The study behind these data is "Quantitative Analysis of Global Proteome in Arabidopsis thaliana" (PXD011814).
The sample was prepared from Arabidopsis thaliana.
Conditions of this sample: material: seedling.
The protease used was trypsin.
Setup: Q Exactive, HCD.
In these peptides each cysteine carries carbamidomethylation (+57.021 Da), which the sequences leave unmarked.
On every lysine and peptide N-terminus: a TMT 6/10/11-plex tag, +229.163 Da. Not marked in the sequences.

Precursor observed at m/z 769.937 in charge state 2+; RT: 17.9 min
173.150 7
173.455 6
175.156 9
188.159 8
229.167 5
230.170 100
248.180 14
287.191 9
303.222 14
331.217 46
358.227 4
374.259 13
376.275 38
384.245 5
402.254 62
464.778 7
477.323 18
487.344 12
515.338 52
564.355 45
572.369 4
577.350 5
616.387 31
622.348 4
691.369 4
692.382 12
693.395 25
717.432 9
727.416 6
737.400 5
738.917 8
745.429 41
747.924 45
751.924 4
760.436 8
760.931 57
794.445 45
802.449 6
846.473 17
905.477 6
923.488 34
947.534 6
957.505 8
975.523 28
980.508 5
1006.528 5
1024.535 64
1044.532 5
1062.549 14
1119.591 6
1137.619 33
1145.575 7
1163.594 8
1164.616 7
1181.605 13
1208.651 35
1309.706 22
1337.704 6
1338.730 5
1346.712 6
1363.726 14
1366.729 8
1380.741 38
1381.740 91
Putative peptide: TALTETESTK, confident, 99%
Elemental formula: C60[13C]8H117N13[15N]2O24
Calculated monoisotopic mass: 1537.8605 Da
Intensity explained: 68%
Backbone bonds with an ion: 9 of 9
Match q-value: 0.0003
Observed mass: 1537.859 Da
Order not fixed by the main ion series: none
Fragment annotation: 230.170 cleaved tag, 303.222 a1, 331.217 b1, 374.259 a2, 376.275 y1, 384.245 b2-H2O, 402.254 b2, 477.323 y2, 487.344 a3, 515.338 b3, 564.355 y3, 616.387 b4, 693.395 y4, 717.432 a5, 727.416 b5-H2O, 745.429 b5, 760.931 p-H2O 2+, 794.445 y5, 846.473 b6, 905.477 y6-H2O, 923.488 y6, 957.505 b7-H2O, 975.523 b7, 1006.528 y7-H2O, 1024.535 y7, 1044.532 b8-H2O, 1062.549 b8, 1137.619 y8, 1163.594 b9, 1208.651 y9